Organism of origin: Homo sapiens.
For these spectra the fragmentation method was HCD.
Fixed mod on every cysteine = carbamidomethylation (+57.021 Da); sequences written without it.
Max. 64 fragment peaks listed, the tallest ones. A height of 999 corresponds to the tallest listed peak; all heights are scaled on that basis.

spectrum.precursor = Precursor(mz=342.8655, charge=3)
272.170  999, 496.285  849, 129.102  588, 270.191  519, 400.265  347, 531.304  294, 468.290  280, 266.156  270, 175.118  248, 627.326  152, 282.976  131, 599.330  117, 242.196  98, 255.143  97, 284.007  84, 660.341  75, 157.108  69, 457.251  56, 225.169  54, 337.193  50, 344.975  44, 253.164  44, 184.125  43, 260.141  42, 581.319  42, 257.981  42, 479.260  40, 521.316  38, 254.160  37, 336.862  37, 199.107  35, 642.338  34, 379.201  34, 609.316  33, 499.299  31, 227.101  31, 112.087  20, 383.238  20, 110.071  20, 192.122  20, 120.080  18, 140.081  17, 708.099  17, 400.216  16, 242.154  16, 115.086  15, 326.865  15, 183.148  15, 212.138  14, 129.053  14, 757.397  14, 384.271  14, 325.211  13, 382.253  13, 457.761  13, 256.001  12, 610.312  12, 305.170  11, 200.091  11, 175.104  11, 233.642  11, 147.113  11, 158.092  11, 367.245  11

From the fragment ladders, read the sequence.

Converting the precursor at m/z 342.8655 (3+) to neutral mass gives 1025.575 Da.

y series read C-terminus first; origin at water plus a proton (19.018):
y1 175.118: +156.100 = R
y2 272.170: +97.052 = P
y3 400.265: +128.095 = K
y4 531.304: +131.039 = M
y5 660.341: +129.037 = E
y6 757.397: +97.056 = P
End of the y ladder to MH+: 269.18 = a gap (could be L/I + R, in either order)

b-ion ladder, read starting at the N-terminus, from a single proton (1.007):
b2 270.191: +269.184 = a gap (could be L/I + R, in either order)
b3 367.245: +97.054 = P
b4 496.285: +129.040 = E
b5 627.326: +131.041 = M
MH+ minus water minus the last b ion: 381.25 = an unread stretch

Combined: [269.184]PEMKPR. These steps give only the mass of each gap.

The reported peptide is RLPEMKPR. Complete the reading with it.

The gap of 269.184 is RL, calculated 269.185.
The peptide's calculated mass is 1025.580 Da.

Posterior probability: 99%
Annotated peaks:
175.118,y1
272.170,y2
400.265,y3
531.304,y4
266.156,y4^2
660.341,y5
757.397,y6
379.201,y6^2
270.191,b2
367.245,b3
184.125,b3^2
496.285,b4
627.326,b5
157.108,y1-H2O
158.092,y1-NH3
254.160,y2-H2O
255.143,y2-NH3
382.253,y3-H2O
383.238,y3-NH3
192.122,y3-NH3^2
642.338,y5-H2O
253.164,b2-NH3
479.260,b4-NH3
609.316,b5-H2O
242.196,a2
468.290,a4
599.330,a5
336.862,parent-H2O^3
337.193,parent-NH3^3
199.107,int PE-CO
227.101,int PE
260.141,int MK
112.087,Imm-R-NH3